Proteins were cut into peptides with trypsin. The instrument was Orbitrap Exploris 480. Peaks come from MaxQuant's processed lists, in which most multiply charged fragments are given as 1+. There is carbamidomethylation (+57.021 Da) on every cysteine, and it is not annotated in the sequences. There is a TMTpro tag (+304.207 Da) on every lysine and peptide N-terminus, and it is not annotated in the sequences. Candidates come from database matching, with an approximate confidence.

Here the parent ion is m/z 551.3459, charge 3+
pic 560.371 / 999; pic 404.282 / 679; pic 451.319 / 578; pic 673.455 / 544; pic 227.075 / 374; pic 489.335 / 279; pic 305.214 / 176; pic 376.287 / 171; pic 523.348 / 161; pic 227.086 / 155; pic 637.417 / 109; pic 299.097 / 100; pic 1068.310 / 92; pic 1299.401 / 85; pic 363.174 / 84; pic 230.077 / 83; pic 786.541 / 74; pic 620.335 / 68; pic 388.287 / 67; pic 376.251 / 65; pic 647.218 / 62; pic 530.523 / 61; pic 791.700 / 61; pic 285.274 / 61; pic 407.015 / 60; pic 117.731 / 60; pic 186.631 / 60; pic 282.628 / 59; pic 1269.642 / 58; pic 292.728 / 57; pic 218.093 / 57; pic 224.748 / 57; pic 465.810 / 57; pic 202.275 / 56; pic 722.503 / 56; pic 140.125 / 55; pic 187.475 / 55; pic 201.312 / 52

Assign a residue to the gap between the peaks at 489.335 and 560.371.
It works out to 71.036, which fits alanine (A) (residue mass 71.037).

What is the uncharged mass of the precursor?
The m/z less the proton mass (1.00728), all multiplied by 3, is 1651.016 Da.

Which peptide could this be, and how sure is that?
ALAILNDSVK
Confidence: 0.99

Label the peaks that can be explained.
y(1) = 451.319; y(3) = 637.417; b(1) = 376.251; b(2) = 489.335; b(3) = 560.371; b(4) = 673.455; b(5) = 786.541; int. ND = 230.077; whole tag = 305.214

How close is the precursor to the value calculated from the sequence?
The calculated m/z comes out at 551.3461, for an error of -0.4 ppm.

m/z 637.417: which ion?
Ion y(3) is the peak at m/z 637.417: the last 3 residues (SVK), charge 1+.